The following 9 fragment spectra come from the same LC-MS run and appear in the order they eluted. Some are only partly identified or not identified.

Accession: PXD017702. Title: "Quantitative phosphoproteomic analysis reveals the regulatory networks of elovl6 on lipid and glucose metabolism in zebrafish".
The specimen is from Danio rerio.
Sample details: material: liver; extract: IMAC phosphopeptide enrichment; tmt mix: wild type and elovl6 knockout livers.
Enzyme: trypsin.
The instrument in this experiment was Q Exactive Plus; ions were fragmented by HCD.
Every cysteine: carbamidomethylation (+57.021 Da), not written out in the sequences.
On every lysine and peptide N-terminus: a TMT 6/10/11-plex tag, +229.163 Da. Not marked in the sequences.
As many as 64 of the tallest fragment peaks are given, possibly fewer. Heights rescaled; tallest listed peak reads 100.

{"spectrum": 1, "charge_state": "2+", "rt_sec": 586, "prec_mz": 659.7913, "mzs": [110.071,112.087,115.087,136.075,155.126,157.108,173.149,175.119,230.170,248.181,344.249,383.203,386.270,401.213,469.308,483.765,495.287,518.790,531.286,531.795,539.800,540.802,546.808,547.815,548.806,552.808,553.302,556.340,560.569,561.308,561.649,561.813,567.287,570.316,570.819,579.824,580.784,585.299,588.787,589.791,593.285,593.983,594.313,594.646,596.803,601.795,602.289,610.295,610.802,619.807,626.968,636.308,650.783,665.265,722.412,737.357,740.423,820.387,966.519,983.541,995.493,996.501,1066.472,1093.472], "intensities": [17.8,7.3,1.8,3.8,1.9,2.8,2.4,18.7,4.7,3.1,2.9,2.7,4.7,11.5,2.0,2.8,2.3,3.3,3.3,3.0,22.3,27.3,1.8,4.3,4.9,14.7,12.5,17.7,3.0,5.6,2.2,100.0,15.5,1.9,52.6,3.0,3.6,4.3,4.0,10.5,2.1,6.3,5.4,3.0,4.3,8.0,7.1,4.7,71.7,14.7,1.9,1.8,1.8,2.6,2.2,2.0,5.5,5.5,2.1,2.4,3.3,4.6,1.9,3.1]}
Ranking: {"RTS[Phospho]PS[Phospho]PER": "near certain, 98%"}
Residues the ladder does not order: T2-S3, P4-S5, P6-E7
Peaks accounted for: 610.80: prec-H3PO4(2+) | 175.12: y1 | 556.34: b3-H3PO4 | 567.29: y5-H3PO4 | 401.21: y3 | 112.09: imm(R-NH3) | 820.39: b5-H3PO4 | 230.17: whole tag | 386.27: b1 | 157.11: y1-H2O | 383.20: y3-H2O | 665.27: y5 | 469.31: b2-H2O | 636.31: b3-H2O | 650.78: prec-H2O(2+)

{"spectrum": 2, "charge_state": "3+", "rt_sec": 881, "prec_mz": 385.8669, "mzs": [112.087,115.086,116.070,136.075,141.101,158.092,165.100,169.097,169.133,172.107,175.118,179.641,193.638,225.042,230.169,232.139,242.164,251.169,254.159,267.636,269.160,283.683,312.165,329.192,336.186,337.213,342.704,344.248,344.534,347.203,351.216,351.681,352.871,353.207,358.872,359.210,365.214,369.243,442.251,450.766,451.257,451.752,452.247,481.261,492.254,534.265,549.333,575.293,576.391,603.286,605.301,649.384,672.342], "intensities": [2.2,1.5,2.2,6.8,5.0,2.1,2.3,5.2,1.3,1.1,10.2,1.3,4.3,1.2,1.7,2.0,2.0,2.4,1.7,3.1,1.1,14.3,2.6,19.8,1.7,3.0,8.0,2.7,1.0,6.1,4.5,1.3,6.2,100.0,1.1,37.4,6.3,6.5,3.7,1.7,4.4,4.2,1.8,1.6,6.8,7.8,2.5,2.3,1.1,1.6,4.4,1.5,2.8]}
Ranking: {"RPT[Phospho]YPGR": "near certain, 99%"}
Residues the ladder does not order: none
Peaks accounted for: 353.21: prec-H3PO4(3+) | 329.19: y3 | 283.68: b3-H3PO4(2+) | 175.12: y1 | 136.08: imm(Y) | 492.25: y4 | 365.21: b4-H3PO4(2+) | 193.64: b1(2+) | 442.25: b6-H3PO4(2+) | 672.34: y6-H3PO4 | 312.17: y3-NH3 | 165.10: y3(2+) | 575.29: y5-H3PO4 | 112.09: imm(R-NH3) | 158.09: y1-NH3 | 242.16: b2(2+) | 232.14: y2 | 230.17: whole tag

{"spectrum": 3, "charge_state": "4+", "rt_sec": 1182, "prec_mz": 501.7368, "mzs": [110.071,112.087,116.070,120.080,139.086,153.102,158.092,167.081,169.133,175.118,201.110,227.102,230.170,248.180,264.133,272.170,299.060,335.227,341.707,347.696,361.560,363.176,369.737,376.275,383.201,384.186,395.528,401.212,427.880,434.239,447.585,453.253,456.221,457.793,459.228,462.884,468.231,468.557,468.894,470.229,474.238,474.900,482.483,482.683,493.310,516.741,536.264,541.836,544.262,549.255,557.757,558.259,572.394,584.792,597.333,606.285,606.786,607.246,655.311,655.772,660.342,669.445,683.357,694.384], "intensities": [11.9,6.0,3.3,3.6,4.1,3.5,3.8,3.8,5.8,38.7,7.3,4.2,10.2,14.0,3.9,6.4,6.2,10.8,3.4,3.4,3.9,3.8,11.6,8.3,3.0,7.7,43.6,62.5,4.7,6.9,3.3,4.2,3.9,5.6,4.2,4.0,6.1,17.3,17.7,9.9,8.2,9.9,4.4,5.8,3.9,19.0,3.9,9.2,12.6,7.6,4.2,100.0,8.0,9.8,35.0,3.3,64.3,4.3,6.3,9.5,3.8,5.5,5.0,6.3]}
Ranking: {"EDTGREDT[Phospho]PPPVPER": "near certain, 98%"}
Residues the ladder does not order: E1-D2, T3-E6, P11-V12, P13-E14
Peaks accounted for: 558.26: b8-H3PO4(2+) | 606.79: b9-H3PO4(2+) | 401.21: y3 | 175.12: y1 | 597.33: y5 | 516.74: b7(2+) | 230.17: whole tag | 655.77: b9(2+) | 474.24: b2 | 384.19: y3-NH3 | 201.11: y3(2+) | 694.38: y6 | 655.31: b10-H3PO4(2+) | 112.09: imm(R-NH3) | 607.25: b8(2+) | 227.10: int PE | 459.23: b6(2+) | 158.09: y1-NH3 | 347.70: y6(2+) | 383.20: y3-H2O

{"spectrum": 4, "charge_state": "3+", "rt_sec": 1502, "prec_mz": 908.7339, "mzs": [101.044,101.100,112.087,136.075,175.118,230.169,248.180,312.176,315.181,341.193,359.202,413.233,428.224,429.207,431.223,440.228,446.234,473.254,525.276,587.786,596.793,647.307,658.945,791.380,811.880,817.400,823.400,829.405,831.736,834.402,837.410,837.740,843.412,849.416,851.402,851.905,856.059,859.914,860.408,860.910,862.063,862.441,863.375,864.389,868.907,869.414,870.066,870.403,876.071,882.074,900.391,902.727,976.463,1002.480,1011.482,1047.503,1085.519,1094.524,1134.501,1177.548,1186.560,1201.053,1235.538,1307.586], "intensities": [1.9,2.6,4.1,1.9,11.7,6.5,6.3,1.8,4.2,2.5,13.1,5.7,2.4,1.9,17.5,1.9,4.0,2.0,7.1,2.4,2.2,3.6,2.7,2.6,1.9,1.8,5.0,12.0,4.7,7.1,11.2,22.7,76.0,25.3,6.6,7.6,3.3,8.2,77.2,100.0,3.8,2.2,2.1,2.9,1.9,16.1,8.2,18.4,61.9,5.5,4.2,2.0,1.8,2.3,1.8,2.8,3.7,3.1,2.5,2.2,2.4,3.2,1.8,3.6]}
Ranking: {"GGERYS[Phospho]PSELEQESSRPS[Phospho]PSR": "long shot, 35%", "GGERYS[Phospho]PSELEQESS[Phospho]RPSPSR": "long shot, 30%", "GGERYS[Phospho]PSELEQES[Phospho]SRPSPSR": "long shot, 20%", "anything else": "long shot, 15%"}
The fragments leave the site open.
Peaks accounted for for the first candidate: 876.07: prec-H3PO4(3+) | 431.22: b6-H3PO4(2+) | 359.20: y3 | 175.12: y1 | 837.41: b13-H3PO4(2+) | 525.28: y5-H3PO4 | 834.40: y15-H3PO4(2+) | 230.17: whole tag | 315.18: b4(2+) | 112.09: imm(R-NH3) | 1134.50: b18-H3PO4(2+) | 341.19: y3-H2O | 428.22: y4-H3PO4 | 587.79: b9-H3PO4(2+) | 1002.48: b16-H3PO4(2+) | 902.73: prec-H2O(3+) | 473.25: b3 | 136.08: imm(Y)

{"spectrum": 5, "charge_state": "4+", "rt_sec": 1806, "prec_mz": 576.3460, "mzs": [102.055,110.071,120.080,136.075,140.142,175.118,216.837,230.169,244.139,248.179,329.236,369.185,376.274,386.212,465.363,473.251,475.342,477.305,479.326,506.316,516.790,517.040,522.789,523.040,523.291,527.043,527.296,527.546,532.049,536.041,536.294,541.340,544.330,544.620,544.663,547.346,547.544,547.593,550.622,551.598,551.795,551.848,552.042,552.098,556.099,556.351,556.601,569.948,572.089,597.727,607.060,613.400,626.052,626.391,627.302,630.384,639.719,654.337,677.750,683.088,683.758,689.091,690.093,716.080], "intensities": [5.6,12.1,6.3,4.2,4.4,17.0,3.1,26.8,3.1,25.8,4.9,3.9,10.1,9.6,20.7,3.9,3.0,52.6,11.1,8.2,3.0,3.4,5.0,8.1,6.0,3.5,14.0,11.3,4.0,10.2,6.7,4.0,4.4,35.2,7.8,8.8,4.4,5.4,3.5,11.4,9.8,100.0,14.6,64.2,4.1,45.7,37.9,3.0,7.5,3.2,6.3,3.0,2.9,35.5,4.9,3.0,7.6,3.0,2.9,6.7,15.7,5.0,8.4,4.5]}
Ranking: {"VLSAKPQS[Phospho]PKLPNR": "very likely, 90%"}
Residues the ladder does not order: L2-K5, P6-S8, P9-L11, P12-N13
Peaks accounted for: 551.85: prec-H3PO4(4+) | 552.10: prec-H3PO4(4+) isotope | 477.31: y6(2+) | 626.39: b8-H3PO4(2+) | 230.17: whole tag | 175.12: y1 | 479.33: b5(2+) | 551.80: y7-H2O(2+) | 386.21: y3 | 639.72: b11(3+) | 572.09: prec-NH3(4+) | 329.24: b1 | 369.19: y3-NH3

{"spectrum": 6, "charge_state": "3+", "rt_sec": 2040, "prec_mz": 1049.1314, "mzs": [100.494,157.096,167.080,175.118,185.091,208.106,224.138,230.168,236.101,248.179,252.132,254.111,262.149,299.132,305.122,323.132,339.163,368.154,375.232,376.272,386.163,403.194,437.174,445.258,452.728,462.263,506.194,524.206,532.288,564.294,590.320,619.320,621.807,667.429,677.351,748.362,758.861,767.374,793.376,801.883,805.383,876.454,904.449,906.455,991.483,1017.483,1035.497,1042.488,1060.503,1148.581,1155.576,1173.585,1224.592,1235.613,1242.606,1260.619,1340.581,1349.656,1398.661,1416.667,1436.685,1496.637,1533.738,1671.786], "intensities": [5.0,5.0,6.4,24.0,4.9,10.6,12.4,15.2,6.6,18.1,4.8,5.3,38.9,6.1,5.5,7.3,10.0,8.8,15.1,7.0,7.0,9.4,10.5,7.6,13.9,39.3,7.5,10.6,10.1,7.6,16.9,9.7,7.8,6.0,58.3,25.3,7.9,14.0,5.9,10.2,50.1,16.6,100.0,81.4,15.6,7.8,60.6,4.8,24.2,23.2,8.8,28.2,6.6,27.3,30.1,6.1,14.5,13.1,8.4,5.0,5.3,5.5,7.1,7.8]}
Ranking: {"SQSSEGVSS[Phospho]LSSS[Phospho]PSNSLETQSQSLSR": "likely, 75%", "SQSSEGVSSLS[Phospho]SS[Phospho]PSNSLETQSQSLSR": "long shot, 10%", "SQSSEGVSSLSS[Phospho]S[Phospho]PSNSLETQSQSLSR": "long shot, 5%"}
The fragments leave the site open.
Peaks accounted for for the first candidate: 904.45: b7 | 906.46: y8 | 1035.50: y9 | 677.35: y6 | 805.38: b6 | 462.26: y4 | 262.15: y2 | 1173.59: b10-H3PO4 | 1235.61: y11 | 748.36: b5 | 1060.50: b9-H3PO4 | 175.12: y1 | 1148.58: y10 | 590.32: y5 | 876.45: a7 | 991.48: b8 | 230.17: whole tag | 375.23: y3 | 1340.58: b11-H2O | 767.37: y14(2+) | 1349.66: y12 | 801.88: y15-H3PO4(2+) | 532.29: b3 | 619.32: b4 | 758.86: y14-NH3(2+) | 1017.48: y9-H2O | 445.26: b2 | 1533.74: y14 | 386.16: int PSNS | 167.08: int PS-H2O | 1260.62: b11-H3PO4 | 299.13: int PSN | 1436.69: y13 | 157.10: int GV | 185.09: int PS

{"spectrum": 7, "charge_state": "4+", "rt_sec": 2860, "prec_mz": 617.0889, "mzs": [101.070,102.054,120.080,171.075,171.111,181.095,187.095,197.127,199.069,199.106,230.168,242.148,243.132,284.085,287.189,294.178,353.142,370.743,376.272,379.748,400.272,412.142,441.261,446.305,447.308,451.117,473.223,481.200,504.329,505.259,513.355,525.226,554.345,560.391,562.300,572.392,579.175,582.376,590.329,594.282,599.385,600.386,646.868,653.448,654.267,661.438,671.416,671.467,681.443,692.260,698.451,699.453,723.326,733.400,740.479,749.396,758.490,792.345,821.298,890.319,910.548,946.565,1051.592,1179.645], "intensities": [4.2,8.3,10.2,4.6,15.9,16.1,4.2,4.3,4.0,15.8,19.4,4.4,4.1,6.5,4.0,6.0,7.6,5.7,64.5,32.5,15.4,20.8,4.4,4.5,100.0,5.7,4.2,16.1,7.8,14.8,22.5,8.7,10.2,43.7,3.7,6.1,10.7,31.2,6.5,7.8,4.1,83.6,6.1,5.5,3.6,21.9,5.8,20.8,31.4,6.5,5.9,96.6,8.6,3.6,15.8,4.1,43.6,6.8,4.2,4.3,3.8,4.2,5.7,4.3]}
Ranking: {"GLLSVPS[Phospho]GEQLESTPTLAK": "near certain, 99%"}
Residues the ladder does not order: P6-E12, S13-T14
Peaks accounted for: 447.31: y2 | 699.45: b5 | 600.39: b4 | 376.27: y1 | 560.39: y3 | 758.49: y5 | 379.75: y5(2+) | 681.44: b5-H2O | 582.38: b4-H2O | 513.36: b3 | 661.44: y4 | 230.17: whole tag | 181.10: int TP-H2O | 171.11: int TP-CO | 199.11: int TP | 740.48: y5-H2O | 400.27: b2 | 579.18: int PS[Phospho]GEQ | 102.05: imm(E) | 692.26: int PS[Phospho]GEQL | 572.39: a4 | 451.12: int PS[Phospho]GE | 1051.59: b9-H3PO4 | 370.74: y5-H2O(2+) | 242.15: int QL | 1179.65: b10-H3PO4 | 197.13: int VP | 946.57: y7 | 101.07: imm(Q) | 243.13: int LE | 287.19: b1

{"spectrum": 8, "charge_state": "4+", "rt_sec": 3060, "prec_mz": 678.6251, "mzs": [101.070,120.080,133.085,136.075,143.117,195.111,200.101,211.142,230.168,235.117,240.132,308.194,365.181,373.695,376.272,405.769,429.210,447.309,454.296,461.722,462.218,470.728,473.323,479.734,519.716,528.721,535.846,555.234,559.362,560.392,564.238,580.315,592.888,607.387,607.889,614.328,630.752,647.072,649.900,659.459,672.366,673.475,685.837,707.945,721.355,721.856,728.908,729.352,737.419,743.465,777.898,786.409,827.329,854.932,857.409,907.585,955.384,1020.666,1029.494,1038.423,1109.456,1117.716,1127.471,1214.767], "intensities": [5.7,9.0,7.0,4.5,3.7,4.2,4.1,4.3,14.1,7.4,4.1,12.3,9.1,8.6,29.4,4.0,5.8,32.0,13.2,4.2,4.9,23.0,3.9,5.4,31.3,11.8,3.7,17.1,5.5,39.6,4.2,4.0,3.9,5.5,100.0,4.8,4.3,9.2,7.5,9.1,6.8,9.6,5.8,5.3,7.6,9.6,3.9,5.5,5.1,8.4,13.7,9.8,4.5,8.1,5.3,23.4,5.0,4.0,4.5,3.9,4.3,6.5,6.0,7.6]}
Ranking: {"SLS[Phospho]DDQTAVASLPPLPHLLAK": "likely, 65%", "S[Phospho]LSDDQTAVASLPPLPHLLAK": "long shot, 30%"}
The fragments leave the site open.
Peaks accounted for for the first candidate: 607.89: y9(2+) | 560.39: y3 | 447.31: y2 | 376.27: y1 | 907.59: y6 | 230.17: whole tag | 454.30: y6(2+) | 308.19: int LPP | 673.48: y4 | 743.47: y12(2+) | 1214.77: y9 | 235.12: int PH | 1117.72: y8 | 1127.47: b8 | 101.07: imm(Q) | 559.36: y8(2+) | 729.35: b5-H3PO4 | 707.95: y11(2+) | 857.41: b6-H3PO4 | 955.38: b6 | 614.33: b4-H3PO4 | 827.33: b5 | 1029.49: b8-H3PO4 | 1109.46: b8-H2O | 211.14: int LP | 195.11: int PP | 1020.67: y7 | 405.77: y5(2+) | 1038.42: b7-H2O

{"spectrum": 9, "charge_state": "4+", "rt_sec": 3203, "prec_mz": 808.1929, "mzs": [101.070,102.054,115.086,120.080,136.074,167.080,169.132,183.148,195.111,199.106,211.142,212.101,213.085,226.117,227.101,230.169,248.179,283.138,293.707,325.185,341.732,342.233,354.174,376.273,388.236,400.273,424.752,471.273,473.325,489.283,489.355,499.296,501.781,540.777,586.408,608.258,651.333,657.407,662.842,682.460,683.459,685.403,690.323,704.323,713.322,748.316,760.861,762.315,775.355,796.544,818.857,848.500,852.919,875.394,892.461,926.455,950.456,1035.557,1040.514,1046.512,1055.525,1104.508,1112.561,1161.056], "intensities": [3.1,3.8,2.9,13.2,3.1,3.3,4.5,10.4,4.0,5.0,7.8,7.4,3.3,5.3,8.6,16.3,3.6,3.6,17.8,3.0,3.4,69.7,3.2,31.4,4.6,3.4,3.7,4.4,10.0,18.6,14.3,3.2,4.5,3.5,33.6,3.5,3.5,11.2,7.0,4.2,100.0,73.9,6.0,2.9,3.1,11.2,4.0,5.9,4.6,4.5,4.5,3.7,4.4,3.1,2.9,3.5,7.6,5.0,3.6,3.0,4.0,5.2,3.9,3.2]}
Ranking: {"SATPVPPSS[Phospho]PYPRPSS[Phospho]PILLLPPLK": "toss-up, 50%", "SATPVPPS[Phospho]SPYPRPSS[Phospho]PILLLPPLK": "long shot, 20%", "SATPVPPSS[Phospho]PYPRPS[Phospho]SPILLLPPLK": "long shot, 10%", "SATPVPPS[Phospho]SPYPRPS[Phospho]SPILLLPPLK": "long shot, 5%", "anything else": "long shot, 15%"}
The fragments leave the site open.
Peaks accounted for for the first candidate: 683.46: y4 | 685.40: b5 | 342.23: y4(2+) | 586.41: y3 | 376.27: y1 | 489.28: b3 | 293.71: y3(2+) | 230.17: whole tag | 489.36: y2 | 657.41: a5 | 183.15: int PI-CO | 211.14: int PI | 950.46: b16-H3PO4(2+) | 1104.51: b18(2+) | 199.11: int TP | 1035.56: b9-H3PO4 | 388.24: b2 | 796.54: y5 | 471.27: b3-H2O | 195.11: int PP | 1055.53: b18-H3PO4(2+) | 1161.06: b19(2+) | 136.07: imm(Y)